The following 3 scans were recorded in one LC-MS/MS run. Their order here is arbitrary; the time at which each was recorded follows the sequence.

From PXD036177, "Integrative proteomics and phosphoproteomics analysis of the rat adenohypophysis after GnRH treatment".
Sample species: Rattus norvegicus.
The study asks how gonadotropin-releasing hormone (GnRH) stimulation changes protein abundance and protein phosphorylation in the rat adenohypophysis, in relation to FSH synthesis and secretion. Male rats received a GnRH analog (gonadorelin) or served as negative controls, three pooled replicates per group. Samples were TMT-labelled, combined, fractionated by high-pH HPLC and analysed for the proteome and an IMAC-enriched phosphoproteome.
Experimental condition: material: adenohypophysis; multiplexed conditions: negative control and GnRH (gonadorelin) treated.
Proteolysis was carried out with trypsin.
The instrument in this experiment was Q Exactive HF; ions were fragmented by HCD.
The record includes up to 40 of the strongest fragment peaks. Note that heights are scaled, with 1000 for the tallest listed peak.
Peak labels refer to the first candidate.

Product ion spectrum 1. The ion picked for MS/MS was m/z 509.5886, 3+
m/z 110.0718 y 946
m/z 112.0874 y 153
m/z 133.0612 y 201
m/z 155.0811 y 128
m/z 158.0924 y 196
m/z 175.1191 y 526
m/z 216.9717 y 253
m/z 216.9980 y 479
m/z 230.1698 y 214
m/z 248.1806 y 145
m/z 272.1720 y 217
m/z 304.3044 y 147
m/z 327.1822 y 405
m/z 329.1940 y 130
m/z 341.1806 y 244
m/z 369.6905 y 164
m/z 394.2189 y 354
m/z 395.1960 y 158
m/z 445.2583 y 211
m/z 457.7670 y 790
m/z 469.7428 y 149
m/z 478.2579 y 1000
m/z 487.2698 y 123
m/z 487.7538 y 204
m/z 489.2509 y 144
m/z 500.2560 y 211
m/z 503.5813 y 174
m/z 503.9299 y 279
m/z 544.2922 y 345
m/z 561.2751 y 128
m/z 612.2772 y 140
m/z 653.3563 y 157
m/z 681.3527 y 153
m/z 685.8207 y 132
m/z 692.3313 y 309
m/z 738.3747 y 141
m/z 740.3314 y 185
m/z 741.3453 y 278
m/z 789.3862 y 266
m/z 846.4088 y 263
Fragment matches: 175.1191 y1, 692.3313 y7, 789.3862 y8, 395.1960 y8^2, 846.4088 y9, 487.2698 b2, 544.2922 b3, 681.3527 b4, 341.1806 b4^2, 738.3747 b5, 369.6905 b5^2, 158.0924 y1-NH3, 653.3563 a4, 503.5813 prec-H2O^3, 110.0718 imm(H), 112.0874 imm(R-NH3), 230.1698 whole tag
Hits: {"[TMT6plex]-EQGHGPGSSSQAR": "confident"}
Eluted at 5.1 min

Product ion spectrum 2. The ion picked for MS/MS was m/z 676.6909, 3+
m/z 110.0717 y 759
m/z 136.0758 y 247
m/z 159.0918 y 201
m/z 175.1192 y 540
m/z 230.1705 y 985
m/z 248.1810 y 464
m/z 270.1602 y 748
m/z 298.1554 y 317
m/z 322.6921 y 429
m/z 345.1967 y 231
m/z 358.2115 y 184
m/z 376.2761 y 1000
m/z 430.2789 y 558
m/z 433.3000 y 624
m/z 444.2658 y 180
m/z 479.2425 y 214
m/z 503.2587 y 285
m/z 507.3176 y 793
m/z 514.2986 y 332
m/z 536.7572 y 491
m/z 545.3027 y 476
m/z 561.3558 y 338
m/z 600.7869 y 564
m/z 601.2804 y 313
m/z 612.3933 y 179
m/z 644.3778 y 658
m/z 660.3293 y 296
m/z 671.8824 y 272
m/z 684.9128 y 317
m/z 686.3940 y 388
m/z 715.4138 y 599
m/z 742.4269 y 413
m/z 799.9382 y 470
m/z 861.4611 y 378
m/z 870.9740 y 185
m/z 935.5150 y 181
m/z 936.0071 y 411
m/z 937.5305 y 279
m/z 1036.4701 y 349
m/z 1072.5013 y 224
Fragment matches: 376.2761 y1, 507.3176 y2, 644.3778 y3, 322.6921 y3^2, 715.4138 y4, 358.2115 y4^2, 514.2986 b2, 479.2425 b5^2, 1072.5013 b6, 536.7572 b6^2, 600.7869 b7^2, 110.0717 imm(H), 159.0918 imm(W), 230.1705 whole tag
Hits: {"[TMT6plex]-FHWEQDQIAHMK[TMT6plex]": "confident"}
Eluted at 37.2 min

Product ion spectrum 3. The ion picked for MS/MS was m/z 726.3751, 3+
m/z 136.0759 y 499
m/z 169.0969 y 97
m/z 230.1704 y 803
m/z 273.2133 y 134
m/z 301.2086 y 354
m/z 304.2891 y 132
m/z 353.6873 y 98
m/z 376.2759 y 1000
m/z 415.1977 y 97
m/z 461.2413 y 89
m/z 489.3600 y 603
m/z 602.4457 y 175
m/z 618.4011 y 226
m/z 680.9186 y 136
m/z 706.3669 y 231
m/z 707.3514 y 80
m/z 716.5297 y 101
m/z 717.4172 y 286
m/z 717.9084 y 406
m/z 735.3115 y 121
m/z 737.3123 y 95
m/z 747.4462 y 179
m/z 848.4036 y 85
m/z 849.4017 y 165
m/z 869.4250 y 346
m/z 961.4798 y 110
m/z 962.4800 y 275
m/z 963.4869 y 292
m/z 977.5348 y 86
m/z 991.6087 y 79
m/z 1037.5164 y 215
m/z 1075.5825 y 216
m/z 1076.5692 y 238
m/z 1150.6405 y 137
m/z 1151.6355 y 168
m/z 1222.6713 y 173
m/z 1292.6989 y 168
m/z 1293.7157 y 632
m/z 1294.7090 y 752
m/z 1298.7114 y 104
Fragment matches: 376.2759 y1, 489.3600 y2, 618.4011 y3, 747.4462 y4, 977.5348 y6, 706.3669 b4, 869.4250 b5, 1037.5164 b7, 136.0759 imm(Y), 230.1704 whole tag
Hits: {"[TMT6plex]-TVEM[Oxidation]YPAYTEEELK[TMT6plex]": "confident"}
Eluted at 39.3 min